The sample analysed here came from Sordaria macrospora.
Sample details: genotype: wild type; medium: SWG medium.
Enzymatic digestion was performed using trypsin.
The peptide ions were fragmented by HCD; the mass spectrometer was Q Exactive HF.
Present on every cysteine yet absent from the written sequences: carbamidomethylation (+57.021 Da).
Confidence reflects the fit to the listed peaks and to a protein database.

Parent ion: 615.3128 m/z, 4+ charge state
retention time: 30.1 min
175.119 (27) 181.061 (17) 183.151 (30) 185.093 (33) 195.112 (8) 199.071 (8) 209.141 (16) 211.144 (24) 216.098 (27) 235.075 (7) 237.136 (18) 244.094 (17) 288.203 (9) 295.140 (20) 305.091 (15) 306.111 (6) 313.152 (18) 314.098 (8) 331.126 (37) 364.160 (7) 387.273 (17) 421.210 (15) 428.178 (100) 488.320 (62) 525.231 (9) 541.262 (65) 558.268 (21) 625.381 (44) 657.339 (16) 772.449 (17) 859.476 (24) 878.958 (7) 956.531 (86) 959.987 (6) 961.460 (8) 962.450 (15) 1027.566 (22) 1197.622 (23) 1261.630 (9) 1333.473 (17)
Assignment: LPSQDPPPEHVSM[Oxidation]APSFHTVLR
Confidence: 99%
Formula: C109H168N30O33S
Calculated mass: 2457.2111 Da
Error: +4.5 ppm
Matched intensity: 87%
Source protein: Clp R domain-containing protein (SMACR_08097, A0A8S8ZQW4)
Organism: Sordaria macrospora
Measured neutral mass: 2457.222 Da
Matched peaks: y_1 = 175.119, a_2 = 183.151, internal PS = 185.093, internal PP = 195.112, internal HV-CO = 209.141, b_2 = 211.144, internal SQ = 216.098, internal SM[Oxidation] = 235.075, internal HV = 237.136, internal QD = 244.094, y_2 = 288.203, internal PSQ-H2O = 295.140, internal SM[Oxidation]A = 306.111, internal PSQ = 313.152, internal SQD = 331.126, internal PEH = 364.160, y_3 = 387.273, y_11+++ = 421.210, internal PSQD = 428.178, y_4 = 488.320, internal PSQDP = 525.231, b_5 = 541.262, internal PPPEH = 558.268, y_5 = 625.381, internal PPPEHV = 657.339, y_6 = 772.449, y_7 = 859.476, y_8 = 956.531, b_9 = 961.460, y_9 = 1027.566, y_11 = 1261.630